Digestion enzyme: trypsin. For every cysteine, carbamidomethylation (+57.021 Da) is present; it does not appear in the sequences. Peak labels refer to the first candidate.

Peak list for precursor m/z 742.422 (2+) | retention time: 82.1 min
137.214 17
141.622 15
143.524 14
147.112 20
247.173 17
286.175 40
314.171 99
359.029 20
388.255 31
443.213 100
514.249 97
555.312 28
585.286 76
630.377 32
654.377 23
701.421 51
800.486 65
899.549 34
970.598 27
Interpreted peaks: {"147.112": "y1 +K", "388.255": "y4 +AAV", "630.377": "y6 +LE", "701.421": "y7 +A", "800.486": "y8 +V", "899.549": "y9 +V", "970.598": "y10 +A", "314.171": "b3 +(fo)-TAI", "443.213": "b4 +E", "514.249": "b5 +A", "585.286": "b6 +A", "286.175": "a3"}
Peptide call: (fo)-TAIEAAVVALEAAVK (confidence 90%)
Modifications: formylation on the N-terminus | Elemental formula: C66H114N16O22 | Backbone bonds with an ion: 9 of 14 | Neutral mass: 1482.829 Da